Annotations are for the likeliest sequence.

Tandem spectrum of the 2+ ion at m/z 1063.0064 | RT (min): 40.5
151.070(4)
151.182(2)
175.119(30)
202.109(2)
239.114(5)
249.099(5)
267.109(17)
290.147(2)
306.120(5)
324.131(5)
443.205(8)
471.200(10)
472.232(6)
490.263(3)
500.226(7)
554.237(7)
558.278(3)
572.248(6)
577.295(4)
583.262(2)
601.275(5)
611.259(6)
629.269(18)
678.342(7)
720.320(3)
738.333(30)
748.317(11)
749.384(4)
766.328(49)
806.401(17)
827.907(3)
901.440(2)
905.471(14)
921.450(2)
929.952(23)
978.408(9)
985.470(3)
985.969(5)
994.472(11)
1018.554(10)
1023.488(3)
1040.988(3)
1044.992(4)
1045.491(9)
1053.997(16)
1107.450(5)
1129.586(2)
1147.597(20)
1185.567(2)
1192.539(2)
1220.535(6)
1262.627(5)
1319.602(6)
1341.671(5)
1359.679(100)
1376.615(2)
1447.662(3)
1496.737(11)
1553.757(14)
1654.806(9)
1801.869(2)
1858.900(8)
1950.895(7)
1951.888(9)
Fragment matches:
1359.679  y13
766.328  b7
738.333  a7
175.119  y1
929.952  y18²⁺
1147.597  y11
629.269  b6
267.109  b2
806.401  y8
1053.997  precursor-H2O²⁺
1553.757  y15
905.471  y9
748.317  b7-H2O
994.472  y19²⁺
1496.737  y14
471.200  b4
1018.554  y10
1654.806  y16
978.408  b9
1951.888  b19 M+1
443.205  a4
1858.900  y18
678.342  y6
1950.895  b19
572.248  b5
611.259  b6-H2O
1319.602  b12
1220.535  b11
601.275  a6
1262.627  y12
239.114  a2
324.131  b3
1107.450  b10
249.099  b2-H2O
306.120  b3-H2O
985.969  y19-H2O²⁺ M+1
1341.671  y13-H2O
577.295  y5
749.384  y7
827.907  y16²⁺
985.470  y19-H2O²⁺
490.263  y4
1447.662  b14
1129.586  y11-H2O
290.147  y2
901.440  y17²⁺
1192.539  a11
1801.869  y17
1376.615  b13
Suggested sequence: HEGFTGHPDEIVGATSSLDR
P(correct): 0.99
Other possibilities: nothing close
Elemental formula: C90H137N27O33
Calculated mass: 2123.9872 Da
Cleavages seen: 18 of 19
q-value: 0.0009
Precursor neutral mass: 2123.998 Da
Residues whose order the peaks leave open: S17-L18

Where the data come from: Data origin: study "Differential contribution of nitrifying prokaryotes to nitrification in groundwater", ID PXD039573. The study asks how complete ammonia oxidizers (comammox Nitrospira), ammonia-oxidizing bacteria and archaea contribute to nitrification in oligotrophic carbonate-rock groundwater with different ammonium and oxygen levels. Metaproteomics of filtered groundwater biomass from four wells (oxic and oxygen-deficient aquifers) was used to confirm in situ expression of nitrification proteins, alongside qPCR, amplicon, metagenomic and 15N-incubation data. Sample details: material: groundwater filter biomass (0.2 µm); setting: karstic carbonate rock aquifer groundwater; extract: phenol-chloroform protein extract, in-gel tryptic digest. Enzyme: trypsin. Acquisition details: instrument Q Exactive HF, fragmentation HCD.